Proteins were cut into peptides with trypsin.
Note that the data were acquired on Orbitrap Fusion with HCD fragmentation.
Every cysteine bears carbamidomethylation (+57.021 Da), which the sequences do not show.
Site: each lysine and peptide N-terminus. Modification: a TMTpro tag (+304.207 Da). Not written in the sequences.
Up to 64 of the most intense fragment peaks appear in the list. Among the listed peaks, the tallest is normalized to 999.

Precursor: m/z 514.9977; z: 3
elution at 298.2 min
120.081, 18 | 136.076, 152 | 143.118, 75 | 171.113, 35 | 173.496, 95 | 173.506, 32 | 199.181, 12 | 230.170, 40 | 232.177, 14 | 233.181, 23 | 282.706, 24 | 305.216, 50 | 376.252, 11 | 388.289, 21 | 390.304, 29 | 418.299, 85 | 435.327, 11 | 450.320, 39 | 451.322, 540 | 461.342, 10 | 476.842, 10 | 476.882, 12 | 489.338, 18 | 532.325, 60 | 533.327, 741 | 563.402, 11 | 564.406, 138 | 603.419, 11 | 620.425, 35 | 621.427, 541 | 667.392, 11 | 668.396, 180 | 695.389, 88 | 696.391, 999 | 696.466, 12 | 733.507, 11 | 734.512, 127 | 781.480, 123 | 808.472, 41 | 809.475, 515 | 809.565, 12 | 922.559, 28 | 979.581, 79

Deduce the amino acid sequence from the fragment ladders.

The precursor's neutral mass is 1541.971 Da, given m/z 514.9977 and charge 3+.

y ladder from the C-terminus, baseline water + proton = 19.018:
y1 451.322: +432.304 = K(+304.21)
y2 564.406: +113.084 = L/I
y3 621.427: +57.021 = G
y4 734.512: +113.085 = L/I
Difference between MH+ and the last y ion: 808.47 = residues not identified by this step

b series from the N-terminal end, starting value H+ (1.007):
b1 418.299: +417.292 = L/I with the terminal +304.21
b2 533.327: +115.028 = D
b3 696.391: +163.064 = Y
b4 809.475: +113.084 = L/I
b5 922.559: +113.084 = L/I
b6 979.581: +57.022 = G
Step from the last b ion to MH+ less water: 545.39 = a gap that may be K(+304.21) + L/I (this step gives no order)

Assigned peptide LDYILGLK, theoretical mass 1541.968 Da. The steps do not tell L from I, so the letters chosen there are not shown by the ladders.

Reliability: firm
Ion assignments: 136.08 (imm. Y); 143.12 (int. LG-CO); 171.11 (int. LG); 282.71 (y(2)^2); 305.22 (cleaved tag); 390.30 (a(1)); 418.30 (b(1)); 451.32 (y(1)); 533.33 (b(2)); 564.41 (y(2)); 603.42 (y(3)-H2O); 621.43 (y(3)); 668.40 (a(3)); 696.39 (b(3)); 734.51 (y(4)); 781.48 (a(4)); 809.48 (b(4)); 922.56 (b(5)); 979.58 (b(6))